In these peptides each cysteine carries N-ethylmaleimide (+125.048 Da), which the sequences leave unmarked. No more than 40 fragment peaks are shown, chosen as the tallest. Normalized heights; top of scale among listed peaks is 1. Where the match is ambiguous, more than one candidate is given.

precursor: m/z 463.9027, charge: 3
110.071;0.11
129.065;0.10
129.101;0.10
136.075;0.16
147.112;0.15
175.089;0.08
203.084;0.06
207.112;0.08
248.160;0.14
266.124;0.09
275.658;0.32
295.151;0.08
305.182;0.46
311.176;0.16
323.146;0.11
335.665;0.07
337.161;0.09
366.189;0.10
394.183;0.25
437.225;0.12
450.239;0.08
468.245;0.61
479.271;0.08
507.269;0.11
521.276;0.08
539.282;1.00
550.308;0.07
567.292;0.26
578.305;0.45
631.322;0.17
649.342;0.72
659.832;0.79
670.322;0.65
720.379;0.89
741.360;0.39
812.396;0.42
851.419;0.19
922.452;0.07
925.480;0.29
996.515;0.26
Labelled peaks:
y(1) 147.112
y(2) 248.160
y(3) 305.182
y(4) 468.245
y(5) 539.282
y(6) 670.322
y(6)++ 335.665
y(7) 741.360
y(8) 812.396
y(9) 925.480
y(10) 996.515
y(11)++ 567.292
y(13)++ 631.322
y(14)++ 659.832
b(2) 129.065
b(5) 394.183
b(7) 578.305
b(8) 649.342
b(9) 720.379
b(10) 851.419
b(11) 922.452
y(1)-H2O 129.101
y(4)-H2O 450.239
y(5)-H2O 521.276
a(5) 366.189
a(7) 550.308
internal-AM-CO 175.089
internal-AM 203.084
internal-GAH 266.124
internal-GGAH 323.146
internal-GAHA 337.161
imm H 110.071
imm Y 136.075
Plausible peptides:
  AGGAHAIAAMAYGTK, probability 99%
PTMs: none; Calculated monoisotopic mass: 1388.6871 Da; Precursor mass error: -0.6 ppm; Intensity explained: 91%; Observed mass: 1388.686 Da

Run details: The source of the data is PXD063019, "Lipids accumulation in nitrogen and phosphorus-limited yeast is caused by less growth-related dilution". The study's record names Yarrowia lipolytica and Rhodotorula toruloides. Experimental condition: strain: IFO0880; material: cells; method: label-free data-dependent acquisition, Orbitrap Fusion Lumos. Digestion: trypsin. Fragmentation used: HCD.